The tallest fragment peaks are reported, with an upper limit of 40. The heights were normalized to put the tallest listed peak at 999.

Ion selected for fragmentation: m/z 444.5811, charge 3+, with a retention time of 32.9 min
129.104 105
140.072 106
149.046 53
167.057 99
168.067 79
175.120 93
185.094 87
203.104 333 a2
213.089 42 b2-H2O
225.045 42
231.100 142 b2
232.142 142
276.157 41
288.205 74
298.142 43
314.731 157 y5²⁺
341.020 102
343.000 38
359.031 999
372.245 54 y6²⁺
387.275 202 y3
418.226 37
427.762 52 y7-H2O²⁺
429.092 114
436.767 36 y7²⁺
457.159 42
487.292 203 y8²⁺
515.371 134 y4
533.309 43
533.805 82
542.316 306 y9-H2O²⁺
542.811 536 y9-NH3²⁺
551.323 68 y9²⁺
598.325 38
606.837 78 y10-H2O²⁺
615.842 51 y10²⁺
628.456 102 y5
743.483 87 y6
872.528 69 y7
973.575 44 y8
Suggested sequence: TEQTEDLKRVL
ID confidence: 99%
PTMs: none
Formula: C56H98N16O21
Calculated mass: 1330.7092 Da
Error: +9.2 ppm
Explained intensity: 52%
Bonds covered: 8 of 10
Taxon: Homo sapiens
Observed mass: 1330.721 Da
Residues the ladder does not order: R9-L11

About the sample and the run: Sample: Homo sapiens. Frag. method: HCD.